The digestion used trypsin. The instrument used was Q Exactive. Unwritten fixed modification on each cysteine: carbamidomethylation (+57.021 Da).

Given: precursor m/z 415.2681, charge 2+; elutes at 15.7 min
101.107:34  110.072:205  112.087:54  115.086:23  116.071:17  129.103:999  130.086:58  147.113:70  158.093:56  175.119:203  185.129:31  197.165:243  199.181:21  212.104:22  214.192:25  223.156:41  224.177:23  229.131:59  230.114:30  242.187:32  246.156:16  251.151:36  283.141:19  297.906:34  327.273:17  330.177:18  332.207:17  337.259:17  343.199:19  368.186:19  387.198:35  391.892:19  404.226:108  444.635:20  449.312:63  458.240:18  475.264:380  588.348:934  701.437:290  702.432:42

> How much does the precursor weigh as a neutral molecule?
The neutral mass is 828.522 Da, from (m/z − 1.00728) × 2.

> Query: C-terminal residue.
Arginine, R.

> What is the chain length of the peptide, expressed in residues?
A total of 8 residues.

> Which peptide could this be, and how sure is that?
KIIAGTAR
Match probability: 99%

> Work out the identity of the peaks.
175.119 → y1
246.156 → y2
404.226 → y4
475.264 → y5
588.348 → y6
701.437 → y7
242.187 → b2
158.093 → y1-NH3
229.131 → y2-NH3
330.177 → y3-NH3
387.198 → y4-NH3
458.240 → y5-NH3
224.177 → b2-H2O
337.259 → b3-H2O
101.107 → a1
214.192 → a2
327.273 → a3
185.129 → internal IA
212.104 → internal AGT-H2O
230.114 → internal AGT
343.199 → internal IAGT
112.087 → Imm-R-NH3